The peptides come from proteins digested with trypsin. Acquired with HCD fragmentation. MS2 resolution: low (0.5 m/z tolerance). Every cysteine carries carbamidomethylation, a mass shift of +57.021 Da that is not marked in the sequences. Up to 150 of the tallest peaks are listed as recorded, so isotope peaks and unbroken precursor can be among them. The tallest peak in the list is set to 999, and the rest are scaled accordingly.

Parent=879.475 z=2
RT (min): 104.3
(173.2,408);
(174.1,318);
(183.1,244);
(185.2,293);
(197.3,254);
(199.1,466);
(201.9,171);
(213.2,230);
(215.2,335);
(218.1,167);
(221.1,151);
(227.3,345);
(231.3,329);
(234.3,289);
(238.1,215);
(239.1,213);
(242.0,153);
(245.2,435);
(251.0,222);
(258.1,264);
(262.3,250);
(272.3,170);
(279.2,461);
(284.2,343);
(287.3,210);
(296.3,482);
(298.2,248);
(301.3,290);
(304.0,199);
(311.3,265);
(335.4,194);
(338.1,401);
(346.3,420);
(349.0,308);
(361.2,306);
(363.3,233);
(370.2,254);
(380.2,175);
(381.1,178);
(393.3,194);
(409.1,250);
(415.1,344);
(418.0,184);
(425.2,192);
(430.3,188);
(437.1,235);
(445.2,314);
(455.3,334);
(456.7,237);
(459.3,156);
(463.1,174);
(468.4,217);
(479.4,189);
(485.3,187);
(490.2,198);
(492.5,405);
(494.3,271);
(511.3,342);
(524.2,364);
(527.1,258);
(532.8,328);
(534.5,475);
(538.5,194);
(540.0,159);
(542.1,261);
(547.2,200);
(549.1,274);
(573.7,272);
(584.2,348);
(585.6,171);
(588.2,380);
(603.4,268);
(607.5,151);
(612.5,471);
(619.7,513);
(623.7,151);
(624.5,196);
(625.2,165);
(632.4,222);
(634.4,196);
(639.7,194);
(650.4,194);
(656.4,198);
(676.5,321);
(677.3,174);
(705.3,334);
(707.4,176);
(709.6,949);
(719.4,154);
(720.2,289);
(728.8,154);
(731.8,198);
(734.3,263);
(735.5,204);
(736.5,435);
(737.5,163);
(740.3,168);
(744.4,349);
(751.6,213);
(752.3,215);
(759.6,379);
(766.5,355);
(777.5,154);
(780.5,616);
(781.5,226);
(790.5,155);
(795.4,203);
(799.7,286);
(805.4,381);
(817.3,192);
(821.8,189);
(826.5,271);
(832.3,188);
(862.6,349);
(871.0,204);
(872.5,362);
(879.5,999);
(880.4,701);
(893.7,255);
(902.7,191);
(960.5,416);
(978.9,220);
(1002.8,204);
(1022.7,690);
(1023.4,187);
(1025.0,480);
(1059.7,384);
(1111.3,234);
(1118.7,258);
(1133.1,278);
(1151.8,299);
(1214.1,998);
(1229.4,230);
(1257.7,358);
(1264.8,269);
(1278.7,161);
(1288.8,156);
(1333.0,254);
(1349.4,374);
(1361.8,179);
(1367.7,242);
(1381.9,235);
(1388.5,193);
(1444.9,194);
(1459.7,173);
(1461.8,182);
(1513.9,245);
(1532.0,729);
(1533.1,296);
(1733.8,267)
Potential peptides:
* IIAPVIEELAGQYEGR: almost certain
Modifications: none
Molecular formula: C79H128N20O25
Calculated monoisotopic mass: 1756.9359 Da
Bond coverage: 9 of 15
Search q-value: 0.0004
Taxon: Deinococcus radiodurans
Measured neutral mass: 1756.935 Da
Fragment assignments: 709.6 [y6]; 1532.0 [y14]; 1022.7 [y9]; 780.5 [y7]; 736.5 [b7]; 524.2 [y4]; 766.5 [y14^2]; 227.3 [b2]; 361.2 [y3]; 1151.8 [y10]; 1533.1 [y14 iso1]; 1264.8 [y11]; 893.7 [y8]; 1513.9 [y14-H2O]; 781.5 [y7 iso1]; 978.9 [b9]; 737.5 [b7 iso1]; 607.5 [b6]